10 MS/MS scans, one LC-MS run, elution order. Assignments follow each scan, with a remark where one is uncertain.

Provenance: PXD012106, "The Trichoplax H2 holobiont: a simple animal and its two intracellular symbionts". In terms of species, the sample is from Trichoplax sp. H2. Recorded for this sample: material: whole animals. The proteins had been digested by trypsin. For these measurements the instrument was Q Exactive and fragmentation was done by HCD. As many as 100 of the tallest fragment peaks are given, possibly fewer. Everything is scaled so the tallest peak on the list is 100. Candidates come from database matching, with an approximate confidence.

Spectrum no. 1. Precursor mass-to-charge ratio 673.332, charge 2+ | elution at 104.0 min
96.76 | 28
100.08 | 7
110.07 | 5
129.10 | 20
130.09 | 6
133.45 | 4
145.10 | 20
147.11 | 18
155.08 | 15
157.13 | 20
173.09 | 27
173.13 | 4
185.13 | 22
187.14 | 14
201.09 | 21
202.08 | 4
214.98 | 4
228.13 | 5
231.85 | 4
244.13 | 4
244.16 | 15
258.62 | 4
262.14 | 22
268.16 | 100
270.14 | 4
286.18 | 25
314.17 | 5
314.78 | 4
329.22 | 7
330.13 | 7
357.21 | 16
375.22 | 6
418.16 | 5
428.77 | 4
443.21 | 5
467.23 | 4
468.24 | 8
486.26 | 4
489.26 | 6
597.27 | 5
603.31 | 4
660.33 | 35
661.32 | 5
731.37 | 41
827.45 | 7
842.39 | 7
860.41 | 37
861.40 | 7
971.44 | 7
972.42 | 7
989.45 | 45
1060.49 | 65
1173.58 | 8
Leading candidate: ATLAEEAGNNLDK
Confidence: 75%
What each peak is: 147.11 = y1, 262.14 = y2, 375.22 = y3, 489.26 = y4, 603.31 = y5, 660.33 = y6, 731.37 = y7, 860.41 = y8, 989.45 = y9, 1060.49 = y10, 1173.58 = y11, 173.09 = b2, 286.18 = b3, 357.21 = b4, 486.26 = b5, 971.44 = b10, 129.10 = y1-18, 130.09 = y1-17, 244.13 = y2-18, 972.42 = y9-17, 155.08 = b2-18, 268.16 = b3-18, 468.24 = b5-18, 145.10 = a2, 329.22 = a4, 157.13 = int. LA-28, 185.13 = int. LA, 201.09 = int. AE, 228.13 = int. NL, 314.17 = int. LAE, 330.13 = int. AEE, 443.21 = int. LAEE

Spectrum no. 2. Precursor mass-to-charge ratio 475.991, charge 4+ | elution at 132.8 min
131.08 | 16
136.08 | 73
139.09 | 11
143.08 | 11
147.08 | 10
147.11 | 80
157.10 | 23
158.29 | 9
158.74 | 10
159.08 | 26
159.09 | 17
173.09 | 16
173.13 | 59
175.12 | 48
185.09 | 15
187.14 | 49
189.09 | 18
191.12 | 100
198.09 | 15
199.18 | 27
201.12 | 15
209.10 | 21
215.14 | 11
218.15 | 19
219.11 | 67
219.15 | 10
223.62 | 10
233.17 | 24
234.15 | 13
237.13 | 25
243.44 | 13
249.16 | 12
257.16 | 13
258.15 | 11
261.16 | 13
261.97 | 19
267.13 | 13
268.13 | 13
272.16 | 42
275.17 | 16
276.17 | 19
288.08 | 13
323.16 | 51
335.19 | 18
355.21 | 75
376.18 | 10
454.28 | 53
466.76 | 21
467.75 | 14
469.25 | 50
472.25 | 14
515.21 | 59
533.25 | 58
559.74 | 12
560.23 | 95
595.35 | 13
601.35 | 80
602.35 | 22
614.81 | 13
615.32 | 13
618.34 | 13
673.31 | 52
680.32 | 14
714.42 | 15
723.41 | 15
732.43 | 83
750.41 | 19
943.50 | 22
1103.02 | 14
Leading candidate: SGKN(+0.98)GDLPSTGGDIFVHAK
Confidence: 90%
Modified residues: deamidation on N4 | Bonds covered: 9 of 18
What each peak is: 147.11 = y1, 218.15 = y2, 355.21 = y3, 454.28 = y4, 601.35 = y5, 201.12 = y5^3, 714.42 = y6, 943.50 = y9, 472.25 = y9^2, 614.81 = y12^2, 560.23 = b6, 673.31 = b7, 288.08 = int. N(+0.98)GD, 376.18 = int. DIF, 515.21 = int. PSTGGD

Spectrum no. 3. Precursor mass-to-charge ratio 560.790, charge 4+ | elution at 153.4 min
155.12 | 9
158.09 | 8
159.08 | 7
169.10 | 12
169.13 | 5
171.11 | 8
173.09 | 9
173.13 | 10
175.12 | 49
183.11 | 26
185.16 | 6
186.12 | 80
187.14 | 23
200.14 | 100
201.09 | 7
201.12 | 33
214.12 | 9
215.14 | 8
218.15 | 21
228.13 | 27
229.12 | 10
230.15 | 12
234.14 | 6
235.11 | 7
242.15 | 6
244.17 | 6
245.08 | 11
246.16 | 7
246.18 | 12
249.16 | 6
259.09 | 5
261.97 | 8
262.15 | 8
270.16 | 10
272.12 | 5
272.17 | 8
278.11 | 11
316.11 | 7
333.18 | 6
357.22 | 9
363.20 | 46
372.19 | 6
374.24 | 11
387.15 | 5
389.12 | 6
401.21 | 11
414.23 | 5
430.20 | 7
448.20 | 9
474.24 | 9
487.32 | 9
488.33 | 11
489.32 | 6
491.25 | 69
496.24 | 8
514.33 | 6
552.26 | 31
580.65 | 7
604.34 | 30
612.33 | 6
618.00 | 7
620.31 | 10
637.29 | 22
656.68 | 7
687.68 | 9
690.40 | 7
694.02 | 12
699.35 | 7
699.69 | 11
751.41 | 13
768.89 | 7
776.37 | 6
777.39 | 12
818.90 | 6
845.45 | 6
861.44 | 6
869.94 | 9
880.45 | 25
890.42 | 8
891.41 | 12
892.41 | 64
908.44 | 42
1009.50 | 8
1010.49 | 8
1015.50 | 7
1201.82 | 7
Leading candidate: AAEDLGKDSITKEEFLQTSR at M+2
Confidence: 99%
Modified residues: none | Bonds covered: 13 of 19
What each peak is: 175.12 = y1, 262.15 = y2, 363.20 = y3, 491.25 = y4, 604.34 = y5, 751.41 = y6, 880.45 = y7, 1009.50 = y8, 777.39 = y13^2, 869.94 = y15^2, 618.00 = y16^3, 699.35 = y18^3, 272.12 = b3, 387.15 = b4, 158.09 = y1-17, 474.24 = y4-17, 496.24 = y8-18^2, 861.44 = y15-17^2, 316.11 = int. AED, 414.23 = int. DLGK, 699.69 = y18^3 M+1

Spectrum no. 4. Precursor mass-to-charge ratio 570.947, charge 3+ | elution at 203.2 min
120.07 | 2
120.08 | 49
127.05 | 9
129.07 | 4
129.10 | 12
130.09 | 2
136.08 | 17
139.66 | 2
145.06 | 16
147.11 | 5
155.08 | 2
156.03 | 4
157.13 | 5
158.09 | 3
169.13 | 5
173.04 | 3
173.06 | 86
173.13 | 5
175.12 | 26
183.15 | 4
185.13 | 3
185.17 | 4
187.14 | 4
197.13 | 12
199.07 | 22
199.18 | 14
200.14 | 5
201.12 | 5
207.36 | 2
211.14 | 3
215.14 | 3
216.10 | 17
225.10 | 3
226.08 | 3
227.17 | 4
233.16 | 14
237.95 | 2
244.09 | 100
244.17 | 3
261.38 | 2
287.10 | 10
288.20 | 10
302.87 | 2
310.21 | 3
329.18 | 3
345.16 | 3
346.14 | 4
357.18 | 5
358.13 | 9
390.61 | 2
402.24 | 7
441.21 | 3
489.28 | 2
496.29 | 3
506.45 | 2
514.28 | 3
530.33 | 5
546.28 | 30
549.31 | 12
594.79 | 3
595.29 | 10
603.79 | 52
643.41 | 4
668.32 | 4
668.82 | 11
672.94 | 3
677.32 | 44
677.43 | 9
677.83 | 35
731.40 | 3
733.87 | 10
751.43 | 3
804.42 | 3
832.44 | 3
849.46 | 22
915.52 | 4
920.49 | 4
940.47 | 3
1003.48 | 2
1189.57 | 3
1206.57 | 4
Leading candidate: DGALFN(+0.98)GNAGDKFNIR at M+1
Confidence: 90%
Modified residues: deamidation on N6 | Bonds covered: 11 of 15
What each peak is: 175.12 = y1, 288.20 = y2, 402.24 = y3, 549.31 = y4, 849.46 = y7, 920.49 = y8, 546.28 = y10^2, 1206.57 = y11, 603.79 = y11^2, 733.87 = y13^2, 173.06 = b2, 244.09 = b3, 357.18 = b4, 158.09 = y1-17, 1189.57 = y11-17, 594.79 = y11-18^2, 595.29 = y11-17^2, 668.32 = y12-18^2, 668.82 = y12-17^2, 226.08 = b3-18, 145.06 = a2, 216.10 = a3, 329.18 = a4, 129.07 = int. GA, 157.13 = int. AL-28, 185.13 = int. AL, 287.10 = int. N(+0.98)GN, 358.13 = int. N(+0.98)GNA, 120.08 = F immonium

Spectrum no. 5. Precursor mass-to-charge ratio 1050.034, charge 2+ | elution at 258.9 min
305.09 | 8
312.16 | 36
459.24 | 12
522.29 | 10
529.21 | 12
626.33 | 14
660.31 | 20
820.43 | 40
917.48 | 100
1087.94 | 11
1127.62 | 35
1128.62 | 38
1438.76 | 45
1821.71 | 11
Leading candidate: EIC(+57.02)SGLPVDPLPPPPPQER at M+1
Confidence: 90%
Modified residues: carbamidomethylation on C3 | Bonds covered: 5 of 18
What each peak is: 626.33 = y5, 820.43 = y7, 917.48 = y8, 1127.62 = y10, 1438.76 = y13, 660.31 = b6, 529.21 = b5-18, 312.16 = int. PVD, 522.29 = int. PVDPL, 1128.62 = y10 M+1

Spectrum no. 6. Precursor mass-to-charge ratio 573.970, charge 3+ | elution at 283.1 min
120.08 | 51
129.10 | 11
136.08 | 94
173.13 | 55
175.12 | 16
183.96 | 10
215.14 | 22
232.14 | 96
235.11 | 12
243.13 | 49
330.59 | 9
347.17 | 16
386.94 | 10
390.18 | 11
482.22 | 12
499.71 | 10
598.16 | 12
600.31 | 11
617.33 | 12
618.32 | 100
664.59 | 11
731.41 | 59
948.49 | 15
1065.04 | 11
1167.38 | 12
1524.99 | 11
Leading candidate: IEALDAYNVIGTIN(+0.98)GR
Confidence: 90%
Modified residues: deamidation on N14 | Bonds covered: 6 of 15
What each peak is: 175.12 = y1, 232.14 = y2, 347.17 = y3, 618.32 = y6, 731.41 = y7, 243.13 = b2, 600.31 = y6-18, 215.14 = a2, 235.11 = int. AY, 136.08 = Y immonium

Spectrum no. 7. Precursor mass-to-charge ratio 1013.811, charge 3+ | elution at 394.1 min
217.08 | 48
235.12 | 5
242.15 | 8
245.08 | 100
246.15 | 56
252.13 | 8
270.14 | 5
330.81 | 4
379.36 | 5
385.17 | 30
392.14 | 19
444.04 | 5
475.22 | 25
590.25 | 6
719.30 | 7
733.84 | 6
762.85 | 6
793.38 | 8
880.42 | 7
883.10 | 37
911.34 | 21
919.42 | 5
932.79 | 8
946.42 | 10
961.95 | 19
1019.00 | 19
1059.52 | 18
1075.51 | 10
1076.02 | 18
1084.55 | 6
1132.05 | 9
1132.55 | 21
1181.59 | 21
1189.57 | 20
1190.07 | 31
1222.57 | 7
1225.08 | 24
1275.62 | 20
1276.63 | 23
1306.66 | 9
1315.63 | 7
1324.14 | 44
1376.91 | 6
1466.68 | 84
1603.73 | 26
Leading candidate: DEFPTADLNLYGVHPFYLNIEDNDAR at M+1
Confidence: 99%
Modified residues: none | Bonds covered: 18 of 25
What each peak is: 246.15 = y2, 475.22 = y4, 719.30 = y6, 946.42 = y8, 1059.52 = y9, 1222.57 = y10, 1466.68 = y12, 733.84 = y12^2, 1603.73 = y13, 880.42 = y15^2, 961.95 = y16^2, 1075.51 = y18^2, 1132.05 = y19^2, 1189.57 = y20^2, 1275.62 = y22^2, 1324.14 = y23^2, 245.08 = b2, 392.14 = b3, 590.25 = b5, 1225.08 = b21^2, 793.38 = y13-18^2, 1315.63 = y23-17^2, 217.08 = a2, 235.12 = int. HP, 252.13 = int. PTA-18, 270.14 = int. PTA, 385.17 = int. PTAD, 1132.55 = y19^2 M+1, 1190.07 = y20^2 M+1

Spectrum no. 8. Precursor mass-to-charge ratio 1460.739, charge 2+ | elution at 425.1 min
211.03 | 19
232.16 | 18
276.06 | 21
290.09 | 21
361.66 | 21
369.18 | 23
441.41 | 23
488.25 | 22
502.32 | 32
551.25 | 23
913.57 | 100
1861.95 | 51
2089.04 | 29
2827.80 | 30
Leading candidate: ELAESGMINLFDNESDQIGQLLELIK at M+1
Confidence: 60%
What each peak is: 502.32 = y4, 913.57 = y8, 1861.95 = y16, 2089.04 = y18

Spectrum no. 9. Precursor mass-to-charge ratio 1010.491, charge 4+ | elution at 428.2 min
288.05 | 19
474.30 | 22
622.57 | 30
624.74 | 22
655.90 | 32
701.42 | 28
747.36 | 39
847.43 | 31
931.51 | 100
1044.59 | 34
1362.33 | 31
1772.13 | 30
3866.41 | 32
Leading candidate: YNQEIVVQTPENDESVTEDGIEAAFDVLTEVQEVVK at M+2
Confidence: 55%
What each peak is: 474.30 = y4, 701.42 = y6, 931.51 = y8, 1044.59 = y9, 747.36 = b6

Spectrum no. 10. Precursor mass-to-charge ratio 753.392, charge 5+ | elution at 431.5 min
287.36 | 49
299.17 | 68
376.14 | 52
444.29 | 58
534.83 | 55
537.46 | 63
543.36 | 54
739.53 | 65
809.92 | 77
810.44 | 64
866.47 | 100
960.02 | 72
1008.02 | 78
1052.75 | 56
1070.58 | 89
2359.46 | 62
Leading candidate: NAITDEDDTIQTAIAALSSVLSADFKPSDLDVGIVR at M+2
Confidence: 60%
What each peak is: 444.29 = y4, 543.36 = y5, 1070.58 = y10, 809.92 = y15^2, 866.47 = y16^2, 299.17 = b3